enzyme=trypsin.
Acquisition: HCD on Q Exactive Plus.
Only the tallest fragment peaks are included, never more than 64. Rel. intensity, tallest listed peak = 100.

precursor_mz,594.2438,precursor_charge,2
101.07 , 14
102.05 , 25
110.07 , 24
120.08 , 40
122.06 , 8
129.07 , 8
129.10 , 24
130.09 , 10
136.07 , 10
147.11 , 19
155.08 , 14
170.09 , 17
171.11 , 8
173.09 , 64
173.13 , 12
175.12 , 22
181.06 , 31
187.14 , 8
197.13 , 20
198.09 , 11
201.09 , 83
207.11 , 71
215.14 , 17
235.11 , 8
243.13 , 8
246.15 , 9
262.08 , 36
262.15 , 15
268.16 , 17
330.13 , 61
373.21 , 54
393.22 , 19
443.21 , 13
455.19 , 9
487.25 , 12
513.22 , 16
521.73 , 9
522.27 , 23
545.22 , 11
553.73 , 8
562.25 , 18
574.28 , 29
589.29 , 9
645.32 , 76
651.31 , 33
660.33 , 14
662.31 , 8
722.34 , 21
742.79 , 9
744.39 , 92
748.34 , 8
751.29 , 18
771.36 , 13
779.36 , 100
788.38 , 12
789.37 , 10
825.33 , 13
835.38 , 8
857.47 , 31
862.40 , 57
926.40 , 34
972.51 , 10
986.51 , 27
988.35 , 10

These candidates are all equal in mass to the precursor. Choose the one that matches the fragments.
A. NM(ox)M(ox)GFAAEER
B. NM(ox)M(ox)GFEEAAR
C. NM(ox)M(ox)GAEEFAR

C, i.e. NM(ox)M(ox)GAEEFAR.

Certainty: 99%
Peak assignments: 102.05 (Imm-E) | 120.08 (Imm-F) | 175.12 (y1) | 198.09 (b2-CH4SO) | 246.15 (y2) | 262.08 (b2) | 330.13 (int(AEE)) | 393.22 (y3) | 455.19 (y8-NH3++) | 522.27 (y4) | 651.31 (y5) | 722.34 (y6) | 779.36 (y7) | 862.40 (y8-CH4SO) | 926.40 (y8)